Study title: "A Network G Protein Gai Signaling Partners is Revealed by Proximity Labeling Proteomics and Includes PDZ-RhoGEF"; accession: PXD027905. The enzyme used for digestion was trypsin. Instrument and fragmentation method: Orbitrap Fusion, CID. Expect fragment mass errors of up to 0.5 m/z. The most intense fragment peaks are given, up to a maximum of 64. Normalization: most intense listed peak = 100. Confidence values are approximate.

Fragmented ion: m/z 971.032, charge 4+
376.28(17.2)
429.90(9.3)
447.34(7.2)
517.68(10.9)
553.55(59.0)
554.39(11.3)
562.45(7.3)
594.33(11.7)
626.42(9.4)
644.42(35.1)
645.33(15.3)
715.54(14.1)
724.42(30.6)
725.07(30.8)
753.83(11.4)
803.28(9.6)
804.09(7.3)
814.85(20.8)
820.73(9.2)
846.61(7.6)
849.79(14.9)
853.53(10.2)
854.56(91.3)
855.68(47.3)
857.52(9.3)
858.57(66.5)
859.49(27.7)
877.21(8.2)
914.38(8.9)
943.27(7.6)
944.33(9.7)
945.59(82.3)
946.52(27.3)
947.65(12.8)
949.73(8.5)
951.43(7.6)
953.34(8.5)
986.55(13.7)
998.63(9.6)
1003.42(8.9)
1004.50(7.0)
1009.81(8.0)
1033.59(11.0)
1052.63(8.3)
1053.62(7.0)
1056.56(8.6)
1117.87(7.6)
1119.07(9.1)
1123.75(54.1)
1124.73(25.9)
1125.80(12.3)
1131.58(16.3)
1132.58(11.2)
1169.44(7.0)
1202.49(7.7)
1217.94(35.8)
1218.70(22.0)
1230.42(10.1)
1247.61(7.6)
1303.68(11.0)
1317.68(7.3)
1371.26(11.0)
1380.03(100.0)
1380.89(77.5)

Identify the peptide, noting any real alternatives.
(+229.16)-ITTVPLPTAPNIPIIDYEVSISGEWSPWQAK(+229.16)
Confidence: 0.99

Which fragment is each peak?
376.28 y1; 447.34 y2; 858.57 y5; 429.90 y5^2+; 945.59 y6; 1131.58 y7; 1317.68 y9; 998.63 y15^2+; 1169.44 y18^2+; 1217.94 y19^2+; 1380.03 y22^2+; 644.42 b4; 854.56 b6; 1052.63 b8; 1123.75 b9; 562.45 b9^2+; 626.42 b4-18; 877.21 b15-18^2+; 1230.42 b21-18^2+; 724.42 b12^2+ or b5-17; 645.33 b4 isotope; 855.68 b6 isotope; 859.49 y5 isotope; 946.52 y6 isotope; 1053.62 b8 isotope; 1124.73 b9 isotope; 1132.58 y7 isotope

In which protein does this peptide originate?
Cytoplasmic dynein 1 heavy chain 1 (DYNC1H1, Q14204), residues 2521 to 2551.

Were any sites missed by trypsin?
None present.

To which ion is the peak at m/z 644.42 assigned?
m/z 644.42 is identified as b4, representing the first 4 residues (ITTV), charge 1+.